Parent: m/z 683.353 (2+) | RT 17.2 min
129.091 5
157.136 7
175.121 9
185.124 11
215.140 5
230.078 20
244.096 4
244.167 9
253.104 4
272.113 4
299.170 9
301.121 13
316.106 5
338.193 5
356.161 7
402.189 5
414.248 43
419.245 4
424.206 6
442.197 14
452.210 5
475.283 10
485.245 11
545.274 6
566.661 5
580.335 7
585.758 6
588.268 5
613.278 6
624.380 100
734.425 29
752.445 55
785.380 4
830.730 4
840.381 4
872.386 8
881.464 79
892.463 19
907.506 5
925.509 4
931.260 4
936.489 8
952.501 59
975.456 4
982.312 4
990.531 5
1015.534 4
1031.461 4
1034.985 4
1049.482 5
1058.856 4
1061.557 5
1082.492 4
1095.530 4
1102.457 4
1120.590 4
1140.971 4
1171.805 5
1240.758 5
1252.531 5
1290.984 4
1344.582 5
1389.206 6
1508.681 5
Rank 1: AINDAEQPIPAAR
Estimated confidence: 55%
Observed mass: 1364.691 Da
Peak identities: 157.136 -> a2, 175.121 -> y1, 299.170 -> b3, 414.248 -> y4, 485.245 -> b5, 624.380 -> y6, 752.445 -> y7

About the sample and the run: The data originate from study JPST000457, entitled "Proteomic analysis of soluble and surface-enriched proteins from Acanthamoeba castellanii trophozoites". Sample details: organism: Acanthamoeba castellanii; material: trophozoite cells; method: SDS-PAGE gel bands, nanoESI LC-MS/MS. The proteins were cleaved with trypsin.